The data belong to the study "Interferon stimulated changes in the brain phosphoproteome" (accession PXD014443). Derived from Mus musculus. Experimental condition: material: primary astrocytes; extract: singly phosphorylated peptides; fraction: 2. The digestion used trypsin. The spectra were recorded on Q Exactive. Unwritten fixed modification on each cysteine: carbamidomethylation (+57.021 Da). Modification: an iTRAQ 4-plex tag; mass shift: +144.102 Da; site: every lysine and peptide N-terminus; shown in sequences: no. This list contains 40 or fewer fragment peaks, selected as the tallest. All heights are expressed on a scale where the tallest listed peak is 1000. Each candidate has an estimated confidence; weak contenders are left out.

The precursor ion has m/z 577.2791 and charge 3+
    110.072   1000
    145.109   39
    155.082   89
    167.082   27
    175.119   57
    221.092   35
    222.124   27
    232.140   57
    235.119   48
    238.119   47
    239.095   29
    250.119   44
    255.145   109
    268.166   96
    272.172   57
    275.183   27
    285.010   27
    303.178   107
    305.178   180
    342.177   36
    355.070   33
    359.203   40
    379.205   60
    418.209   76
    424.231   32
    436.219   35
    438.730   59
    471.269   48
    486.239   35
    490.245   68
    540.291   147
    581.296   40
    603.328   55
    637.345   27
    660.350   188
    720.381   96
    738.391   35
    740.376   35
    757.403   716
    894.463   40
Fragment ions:
110.072  imm(H)
145.109  tag ion
155.082  internal-PG
175.119  y1
232.140  b1
235.119  internal-HP
255.145  y2-NH3
268.166  internal-PGL
272.172  y2
275.183  a2
303.178  b2
342.177  y3-NH3
359.203  y3
379.205  y7++
438.730  y8-H2O++
471.269  b4
486.239  internal-PGLMS
490.245  y4
540.291  b5-H3PO4
581.296  y11-H3PO4++
603.328  y5
637.345  b6-H3PO4
660.350  y6
738.391  b7-H3PO4
740.376  y7-NH3
757.403  y7
894.463  y8
Match: SAPAS(ph)PTHPGLMSPR
Confidence: 95%
Mods: phosphorylation on S5; Calculated monoisotopic mass: 1728.8140 Da; Species: Mus musculus; Measured neutral mass: 1728.815 Da; Order not fixed by the main ion series: P3-A4, S5-T7